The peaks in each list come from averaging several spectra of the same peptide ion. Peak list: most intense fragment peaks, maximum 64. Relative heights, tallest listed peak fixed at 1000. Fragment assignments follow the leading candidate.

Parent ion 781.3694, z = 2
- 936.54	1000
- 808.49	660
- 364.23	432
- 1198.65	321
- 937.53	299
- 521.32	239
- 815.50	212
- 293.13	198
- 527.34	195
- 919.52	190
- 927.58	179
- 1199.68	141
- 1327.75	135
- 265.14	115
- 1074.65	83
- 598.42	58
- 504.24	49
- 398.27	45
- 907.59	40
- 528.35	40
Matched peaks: 364.23 [b3] | 504.24 [y5-NH3] | 521.32 [y5] | 527.34 [b4] | 528.35 [b4 M+1] | 598.42 [a5] | 808.49 [y8] | 919.52 [y9-NH3] | 936.54 [y9] | 937.53 [y9 M+1] | 1198.65 [y11] | 1199.68 [y11 M+1] | 1327.75 [y12]
Shortlist:
#1 AYEYVQSSIMGASR (prob. 0.90)
Molecular formula: C67H104N18O23S | Monoisotopic mass: 1560.7242 Da | Matched intensity: 81% | Bonds covered: 6 of 13 | Residues whose order the peaks leave open: A1-Y2, S7-I9, M10-R14

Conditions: Derived from Zea mays. Spectra were acquired by HCD fragmentation. Fragment tolerance: 0.5 m/z.